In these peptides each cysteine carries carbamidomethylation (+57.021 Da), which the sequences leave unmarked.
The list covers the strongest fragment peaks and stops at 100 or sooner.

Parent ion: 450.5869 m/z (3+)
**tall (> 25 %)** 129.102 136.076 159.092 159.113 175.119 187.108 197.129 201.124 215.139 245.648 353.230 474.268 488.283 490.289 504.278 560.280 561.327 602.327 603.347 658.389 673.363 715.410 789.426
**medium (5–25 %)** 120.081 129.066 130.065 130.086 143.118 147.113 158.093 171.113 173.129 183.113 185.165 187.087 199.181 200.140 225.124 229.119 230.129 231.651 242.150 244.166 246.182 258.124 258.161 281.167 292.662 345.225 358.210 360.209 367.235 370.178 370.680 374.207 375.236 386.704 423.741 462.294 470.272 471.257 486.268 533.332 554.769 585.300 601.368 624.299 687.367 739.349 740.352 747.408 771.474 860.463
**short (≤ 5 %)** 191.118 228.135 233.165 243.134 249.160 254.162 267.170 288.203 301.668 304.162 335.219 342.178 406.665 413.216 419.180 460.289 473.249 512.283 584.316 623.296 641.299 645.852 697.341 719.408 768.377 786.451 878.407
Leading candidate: RPVHAWVESLR [99%]
Theoretical neutral mass: 1348.7364 Da | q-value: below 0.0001
Identified fragments: 158.093 (y1-NH3) | 159.092 (immonium W) | 175.119 (y1) | 245.648 (b4(2+)) | 254.162 (b2) | 281.167 (b5(2+)) | 288.203 (y2) | 335.219 (b3-H2O) | 353.230 (b3) | 358.210 (y3-NH3) | 374.207 (b6(2+)) | 375.236 (y3) | 386.704 (y6-NH3(2+)) | 423.741 (b7(2+)) | 462.294 (a4) | 486.268 (y4-H2O) | 490.289 (b4) | 504.278 (y4) | 533.332 (a5) | 561.327 (b5) | 603.347 (y5) | 719.408 (a6) | 747.408 (b6) | 789.426 (y6) | 860.463 (y7)
Further peaks fit a co-eluting peptide: SVIQEVAR [z=2] - 187.108 (b2) | 345.225 (y3) | 474.268 (y4) | 602.327 (y5) | 715.410 (y6)

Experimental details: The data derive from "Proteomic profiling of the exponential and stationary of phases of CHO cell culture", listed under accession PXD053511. Sample from Cricetulus griseus. Sample conditions: strain: CHO-K1GS (non-antibody producing); material: cell pellet; medium: CD FortiCHO with 4 mM L-glutamine; treatment: cycloheximide before harvest; dose: 100 µg/ml for 5 min; time: 96 h (exponential phase). The protease used was trypsin. Instrument used: Orbitrap Eclipse. Fragmentation used: HCD.